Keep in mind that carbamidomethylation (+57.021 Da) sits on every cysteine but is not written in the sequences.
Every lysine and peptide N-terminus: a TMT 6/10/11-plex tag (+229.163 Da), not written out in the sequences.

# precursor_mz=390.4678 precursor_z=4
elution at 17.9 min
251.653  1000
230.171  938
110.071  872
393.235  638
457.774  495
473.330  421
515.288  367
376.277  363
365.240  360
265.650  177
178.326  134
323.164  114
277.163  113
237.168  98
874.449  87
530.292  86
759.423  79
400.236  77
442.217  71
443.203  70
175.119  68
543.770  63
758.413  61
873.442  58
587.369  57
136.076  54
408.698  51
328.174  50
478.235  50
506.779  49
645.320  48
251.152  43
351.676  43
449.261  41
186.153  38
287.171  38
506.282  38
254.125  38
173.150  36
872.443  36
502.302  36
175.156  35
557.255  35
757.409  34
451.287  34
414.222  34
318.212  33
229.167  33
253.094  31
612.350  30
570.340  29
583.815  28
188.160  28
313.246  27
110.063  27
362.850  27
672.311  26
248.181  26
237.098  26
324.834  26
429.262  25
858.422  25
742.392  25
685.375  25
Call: YHDGNRNPK - high, 99%
Theoretical neutral mass: 1557.8418 Da
Precursor error: +0.2 ppm
Matched intensity: 70%
Bonds covered: 8 of 8
Precursor neutral mass: 1557.842 Da
Order not fixed by the main ion series: none
Peak labels:
376.277	y1 +K
473.330	y2 +P
237.168	y2^2+
587.369	y3 +N
429.262	y5^2+ +NR
457.774	y6^2+ +G
515.288	y7^2+ +D
583.815	y8^2+ +H
393.235	b1 +Y
530.292	b2 +H
265.650	b2^2+
645.320	b3 +D
323.164	b3^2+
351.676	b4^2+ +G
408.698	b5^2+ +N
324.834	b6^3+ +R
543.770	b7^2+ +N
362.850	b7^3+
449.261	y6-NH3^2+
506.282	y7-H2O^2+
506.779	y7-NH3^2+
478.235	b6-NH3^2+
365.240	a1
502.302	a2
253.094	internal-HD
328.174	internal-GNR
442.217	internal-GNRN
443.203	internal-DGNR
110.071	immonium H
136.076	immonium Y
230.171	cleaved tag

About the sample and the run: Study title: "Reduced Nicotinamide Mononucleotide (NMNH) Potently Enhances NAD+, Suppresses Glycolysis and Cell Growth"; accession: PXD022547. Biological source: Homo sapiens. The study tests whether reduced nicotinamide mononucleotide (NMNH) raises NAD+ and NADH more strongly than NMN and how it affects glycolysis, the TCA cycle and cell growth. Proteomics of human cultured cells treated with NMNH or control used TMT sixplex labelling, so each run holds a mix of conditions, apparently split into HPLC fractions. Sample conditions: material: cultured cells. The enzyme used for digestion was trypsin. Mass spectrometer Orbitrap Fusion Lumos, fragmentation HCD.